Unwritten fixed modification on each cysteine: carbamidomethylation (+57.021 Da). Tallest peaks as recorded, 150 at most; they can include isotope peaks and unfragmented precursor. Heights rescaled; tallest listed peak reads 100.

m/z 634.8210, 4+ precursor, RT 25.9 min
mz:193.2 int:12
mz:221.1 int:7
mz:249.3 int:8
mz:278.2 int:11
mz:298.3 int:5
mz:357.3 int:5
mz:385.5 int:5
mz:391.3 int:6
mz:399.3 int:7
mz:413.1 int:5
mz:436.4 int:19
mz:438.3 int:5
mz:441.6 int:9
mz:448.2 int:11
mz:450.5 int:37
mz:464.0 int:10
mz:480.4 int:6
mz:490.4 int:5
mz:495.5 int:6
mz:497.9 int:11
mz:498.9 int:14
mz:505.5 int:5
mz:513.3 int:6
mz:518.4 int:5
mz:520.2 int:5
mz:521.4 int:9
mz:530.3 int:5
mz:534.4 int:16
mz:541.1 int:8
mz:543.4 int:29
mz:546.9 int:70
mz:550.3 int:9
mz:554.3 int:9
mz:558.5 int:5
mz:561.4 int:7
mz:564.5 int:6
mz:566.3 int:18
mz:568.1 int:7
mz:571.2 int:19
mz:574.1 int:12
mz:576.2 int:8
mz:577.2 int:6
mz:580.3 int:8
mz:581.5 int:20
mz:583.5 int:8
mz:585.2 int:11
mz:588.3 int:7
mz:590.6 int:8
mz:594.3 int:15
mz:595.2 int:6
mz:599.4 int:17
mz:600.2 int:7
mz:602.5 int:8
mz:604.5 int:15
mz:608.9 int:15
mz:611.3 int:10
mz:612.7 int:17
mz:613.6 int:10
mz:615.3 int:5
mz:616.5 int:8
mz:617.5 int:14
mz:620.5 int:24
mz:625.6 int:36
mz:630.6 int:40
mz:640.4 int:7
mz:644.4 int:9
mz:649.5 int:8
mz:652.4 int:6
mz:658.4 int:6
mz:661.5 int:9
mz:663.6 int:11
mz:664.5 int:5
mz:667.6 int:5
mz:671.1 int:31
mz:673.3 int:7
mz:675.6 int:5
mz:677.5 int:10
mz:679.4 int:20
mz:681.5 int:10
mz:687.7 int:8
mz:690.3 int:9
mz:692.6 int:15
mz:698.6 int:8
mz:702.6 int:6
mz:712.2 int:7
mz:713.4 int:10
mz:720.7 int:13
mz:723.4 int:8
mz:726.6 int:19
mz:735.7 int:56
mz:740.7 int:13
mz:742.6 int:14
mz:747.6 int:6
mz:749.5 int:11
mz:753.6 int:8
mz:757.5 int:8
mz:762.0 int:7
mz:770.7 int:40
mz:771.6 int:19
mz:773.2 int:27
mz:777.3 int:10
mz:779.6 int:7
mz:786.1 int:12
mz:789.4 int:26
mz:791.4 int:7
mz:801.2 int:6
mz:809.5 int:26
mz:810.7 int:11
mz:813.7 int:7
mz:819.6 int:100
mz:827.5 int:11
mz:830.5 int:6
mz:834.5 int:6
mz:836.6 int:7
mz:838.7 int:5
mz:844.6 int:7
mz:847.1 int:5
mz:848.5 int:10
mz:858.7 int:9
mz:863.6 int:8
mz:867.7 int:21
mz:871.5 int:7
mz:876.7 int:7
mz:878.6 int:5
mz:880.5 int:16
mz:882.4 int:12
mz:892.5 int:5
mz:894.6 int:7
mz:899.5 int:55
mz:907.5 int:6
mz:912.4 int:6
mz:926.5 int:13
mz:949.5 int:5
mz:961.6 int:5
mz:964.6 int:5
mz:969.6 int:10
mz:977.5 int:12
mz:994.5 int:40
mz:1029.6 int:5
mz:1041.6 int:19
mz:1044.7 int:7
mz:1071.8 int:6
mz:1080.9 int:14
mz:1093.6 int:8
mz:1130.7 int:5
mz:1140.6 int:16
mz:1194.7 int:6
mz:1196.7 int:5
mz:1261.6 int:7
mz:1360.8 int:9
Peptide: GYIKHNGEPAETVVDHGQGVAVMK (confident)
Mods: none
Theoretical neutral mass: 2535.2540 Da
Error: +0.3 ppm
Explained intensity: 39%
Precursor neutral mass: 2535.255 Da
Residues whose order the peaks leave open: G1-Y2, I3-H5, G7-E8, G17-Q18, G19-V20, M23-K24
Assigned peaks:
819.6,y16 2+
546.9,y16 3+
735.7,y14 2+
899.5,b8
630.6,p-H2O 4+
770.7,y15 2+
450.5,b8 2+
671.1,y13 2+
789.4,y8
620.5,y12 2+
1041.6,y10
599.4,b5
534.4,b10 2+
1140.6,y11
604.5,y6
498.9,b9 2+
1080.9,b21 2+
926.5,y9
882.4,b8-NH3
193.2,a2
278.2,y2
448.2,y4
464.0,y9 2+
713.4,b6
969.6,y19 2+
521.4,y10 2+
649.5,b12 2+
600.2,b5 M+1
221.1,b2
912.4,y18 2+
530.3,y5-NH3
1196.7,b11

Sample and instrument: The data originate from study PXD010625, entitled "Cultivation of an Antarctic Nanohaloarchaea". Sample conditions: run type: fraction series; organism: Candidatus Nanohaloarchaeum antarcticus with Halorubrum lacusprofundi (enrichment co-culture); material: cells (whole cell protein extract); extract: SDS-PAGE gel slice, in-gel trypsin digest; fraction: gel slice below 52 kDa. The digesting enzyme was trypsin. Tandem mass spectra were obtained on Orbitrap Fusion Lumos. MS2 resolution: low (0.5 m/z tolerance).